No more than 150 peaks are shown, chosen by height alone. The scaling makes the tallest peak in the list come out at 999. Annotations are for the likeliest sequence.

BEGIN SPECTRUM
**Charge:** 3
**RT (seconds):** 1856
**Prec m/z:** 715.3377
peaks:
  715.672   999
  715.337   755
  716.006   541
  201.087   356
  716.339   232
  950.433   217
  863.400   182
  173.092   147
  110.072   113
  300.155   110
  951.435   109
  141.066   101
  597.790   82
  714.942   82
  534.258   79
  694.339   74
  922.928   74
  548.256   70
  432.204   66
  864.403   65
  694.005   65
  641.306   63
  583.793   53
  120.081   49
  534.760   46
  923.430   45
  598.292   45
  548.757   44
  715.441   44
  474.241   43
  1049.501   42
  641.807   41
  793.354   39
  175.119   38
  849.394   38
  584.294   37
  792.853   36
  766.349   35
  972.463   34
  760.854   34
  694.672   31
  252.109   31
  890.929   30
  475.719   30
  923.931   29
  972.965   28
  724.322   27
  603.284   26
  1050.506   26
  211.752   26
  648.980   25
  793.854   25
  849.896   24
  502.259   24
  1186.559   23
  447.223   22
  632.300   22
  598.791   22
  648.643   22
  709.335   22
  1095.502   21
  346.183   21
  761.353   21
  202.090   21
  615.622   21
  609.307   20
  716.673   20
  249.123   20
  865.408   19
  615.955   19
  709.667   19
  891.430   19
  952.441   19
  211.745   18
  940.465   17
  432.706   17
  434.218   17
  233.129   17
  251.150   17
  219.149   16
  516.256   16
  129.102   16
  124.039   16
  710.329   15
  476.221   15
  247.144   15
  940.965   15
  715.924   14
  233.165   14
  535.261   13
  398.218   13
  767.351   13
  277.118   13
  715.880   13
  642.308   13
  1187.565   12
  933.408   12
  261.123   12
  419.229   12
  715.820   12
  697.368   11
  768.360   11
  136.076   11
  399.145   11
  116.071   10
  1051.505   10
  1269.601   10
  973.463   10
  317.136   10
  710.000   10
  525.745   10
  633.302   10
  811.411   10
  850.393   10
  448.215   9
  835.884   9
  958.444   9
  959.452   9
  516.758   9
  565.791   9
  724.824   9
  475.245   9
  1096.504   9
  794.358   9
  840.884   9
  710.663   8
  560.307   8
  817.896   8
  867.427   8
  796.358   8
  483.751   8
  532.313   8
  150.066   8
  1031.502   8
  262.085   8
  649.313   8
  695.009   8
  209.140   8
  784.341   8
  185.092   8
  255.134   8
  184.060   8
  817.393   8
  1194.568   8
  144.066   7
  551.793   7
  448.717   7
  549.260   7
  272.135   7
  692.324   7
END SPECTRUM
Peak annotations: y1 175.12; y3 346.18; y4 474.24; y5 603.28; y6 766.35; y7 863.40; y7^2 432.20; y8 950.43; y8^2 475.72; y9 1049.50; y10 1186.56; y12^2 724.32; y13^2 792.85; y14^2 849.39; y15^2 922.93; y15^3 615.62; b3 300.16; b4 447.22; b5 560.31; b6 697.37; b7 811.41; b8 958.44; b9 1095.50; b9^2 548.26; b10 1194.57; b10^2 597.79; b11^2 641.31; b14^2 835.88; y2-NH3 272.14; y8-NH3 933.41; y11-CH4SO 1269.60; y12-CH4SO^2 692.32; y13-CH4SO^2 760.85; y13-NH3^2 784.34; y14-CH4SO^2 817.39; y14-NH3^2 840.88; y15-CH4SO^2 890.93; b9-CH4SO 1031.50; b11-H2O^2 632.30; a4 419.23; a5 532.31; parent-CH4SO^3 694.01; parent-H2O^3 709.34; parent^3 715.34; SP internal 185.09; PY-CO internal 233.13; LH internal 251.15; HN internal 252.11; PY internal 261.12; NM(ox) internal 262.09; FLH internal 398.22; HNM(ox) internal 399.15; imm. H 110.07; imm. F 120.08; imm. Y 136.08; y7^2 M+1 432.71; y4 M+1 475.25; y8^2 M+1 476.22; b9^2 M+1 548.76; b9^2 M+2 549.26; b10^2 M+1 598.29; b10^2 M+2 598.79; y15^3 M+1 615.96; b11^2 M+1 641.81; b11^2 M+2 642.31; parent-CH4SO^3 M+1 694.34; parent-CH4SO^3 M+2 694.67; parent-CH4SO^3 M+3 695.01; parent-H2O^3 M+1 709.67; parent-H2O^3 M+2 710.00; parent-H2O^3 M+3 710.33; parent^3 M+1 715.67; y12^2 M+1 724.82; y13-CH4SO^2 M+1 761.35; y6 M+1 767.35; y6 M+2 768.36; y13^2 M+1 793.35; y13^2 M+2 793.85; y13^2 M+3 794.36; y14-CH4SO^2 M+1 817.90; y14^2 M+1 849.90; y14^2 M+2 850.39; y7 M+1 864.40; y7 M+2 865.41; y15-CH4SO^2 M+1 891.43; y15^2 M+1 923.43; y15^2 M+2 923.93; y8 M+1 951.44; y8 M+2 952.44; b8 M+1 959.45; y9 M+1 1050.51; y9 M+2 1051.51; b9 M+1 1096.50; y10 M+1 1187.57
Possible peptides: {"GELFLHNM(ox)HVSPYEQGNR": "almost certain, 99%"}
Molecular formula: C93H138N28O29S
Calculated mass: 2142.9905 Da
Error: +0.3 ppm
Matched intensity: 66%
Backbone bonds with an ion: 14 of 17
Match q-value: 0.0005
Protein: SsrA-binding protein (smpB, A0AC62A024)
Residues: 56-73

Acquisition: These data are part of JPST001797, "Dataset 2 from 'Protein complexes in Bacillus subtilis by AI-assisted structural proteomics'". Source species: Bacillus subtilis subsp. subtilis str. 168. Experimental condition: strain: 168; material: cell debris (insoluble fraction); treatment: in-cell crosslinking with DSSO; fraction: SCX 14. Enzyme used for proteolysis: trypsin. The instrument used was Q Exactive HF.